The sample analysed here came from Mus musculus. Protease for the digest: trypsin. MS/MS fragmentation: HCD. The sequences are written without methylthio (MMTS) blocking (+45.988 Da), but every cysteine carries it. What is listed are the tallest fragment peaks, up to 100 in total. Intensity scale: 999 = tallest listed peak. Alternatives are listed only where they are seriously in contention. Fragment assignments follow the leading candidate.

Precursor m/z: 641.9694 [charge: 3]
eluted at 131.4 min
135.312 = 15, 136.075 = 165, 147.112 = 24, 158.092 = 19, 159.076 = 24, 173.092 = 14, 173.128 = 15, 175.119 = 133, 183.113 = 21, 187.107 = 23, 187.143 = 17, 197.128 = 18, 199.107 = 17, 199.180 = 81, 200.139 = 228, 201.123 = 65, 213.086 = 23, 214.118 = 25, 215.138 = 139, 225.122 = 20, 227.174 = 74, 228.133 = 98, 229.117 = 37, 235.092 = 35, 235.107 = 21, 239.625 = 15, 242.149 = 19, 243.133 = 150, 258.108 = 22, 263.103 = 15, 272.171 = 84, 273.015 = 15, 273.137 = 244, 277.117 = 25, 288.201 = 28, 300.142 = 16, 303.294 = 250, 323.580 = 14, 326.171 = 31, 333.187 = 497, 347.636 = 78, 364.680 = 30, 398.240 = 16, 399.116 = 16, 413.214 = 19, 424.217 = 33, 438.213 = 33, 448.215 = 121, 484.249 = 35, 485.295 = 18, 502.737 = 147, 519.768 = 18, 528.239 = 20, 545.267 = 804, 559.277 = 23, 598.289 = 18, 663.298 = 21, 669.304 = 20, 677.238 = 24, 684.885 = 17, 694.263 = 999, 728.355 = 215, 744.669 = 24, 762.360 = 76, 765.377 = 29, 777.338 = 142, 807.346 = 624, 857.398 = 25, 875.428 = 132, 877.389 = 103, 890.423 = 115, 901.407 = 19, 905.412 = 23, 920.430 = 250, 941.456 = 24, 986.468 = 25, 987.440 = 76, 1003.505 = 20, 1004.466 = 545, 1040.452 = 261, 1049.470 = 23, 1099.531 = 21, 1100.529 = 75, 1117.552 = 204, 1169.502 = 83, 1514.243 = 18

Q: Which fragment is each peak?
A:
158.092	y1-NH3
159.076	GT internal
175.119	y1
199.180	LL-CO internal
200.139	a2
213.086	PD internal
215.138	EL-CO internal
225.122	EL-H2O internal
227.174	LL internal
228.133	b2
235.107	DF-CO internal
243.133	EL internal
258.108	QE internal
263.103	DF internal
273.137	y5++
277.117	FE internal
333.187	y3
347.636	y6++
364.680	b6++
438.213	b7++
448.215	y4
502.737	b8++
528.239	y5-NH3
545.267	y5
559.277	b9++
677.238	y6-NH3
694.263	y6
728.355	b6
807.346	y7
875.428	b7
920.430	y8
987.440	b8-NH3
1004.466	b8
1049.470	y9
1099.531	b9-H2O
1100.529	b9-NH3
1117.552	b9

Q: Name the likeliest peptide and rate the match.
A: NLKQEDFELLCPDGTR [99%]